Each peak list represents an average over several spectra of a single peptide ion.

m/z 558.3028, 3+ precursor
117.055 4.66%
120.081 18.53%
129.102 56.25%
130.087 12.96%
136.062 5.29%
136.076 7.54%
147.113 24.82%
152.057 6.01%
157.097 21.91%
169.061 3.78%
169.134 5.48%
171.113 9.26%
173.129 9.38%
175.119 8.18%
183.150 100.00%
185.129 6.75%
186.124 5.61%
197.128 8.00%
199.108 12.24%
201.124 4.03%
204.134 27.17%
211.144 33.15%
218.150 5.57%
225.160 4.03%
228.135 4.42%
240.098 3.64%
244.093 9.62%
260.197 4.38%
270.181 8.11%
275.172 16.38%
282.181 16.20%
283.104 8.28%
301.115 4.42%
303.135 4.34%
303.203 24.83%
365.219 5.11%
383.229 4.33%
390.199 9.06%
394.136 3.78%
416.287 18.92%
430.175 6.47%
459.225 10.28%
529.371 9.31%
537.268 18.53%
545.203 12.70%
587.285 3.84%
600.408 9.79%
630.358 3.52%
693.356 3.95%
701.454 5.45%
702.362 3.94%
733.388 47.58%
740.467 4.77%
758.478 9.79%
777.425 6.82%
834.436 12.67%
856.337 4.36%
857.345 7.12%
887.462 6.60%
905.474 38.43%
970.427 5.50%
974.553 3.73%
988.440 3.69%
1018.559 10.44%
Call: VLPTC(+57.02)QDTGTAIIVGK
Probability correct: 99%
Molecular formula: C72H125N19O24S
Theoretical neutral mass: 1671.8866 Da
Intensity explained: 27%
Bond coverage: 9 of 15
Matched peaks:
y1	147.113
y2	204.134
y3	303.203
y4	416.287
y5	529.371
y6	600.408
y7	701.454
y8	758.478
y10	974.553
y1-18	129.102
y1-17	130.087
y2-18	186.124
y8-18	740.467

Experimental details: The sample material stems from Escherichia coli. These are HCD spectra.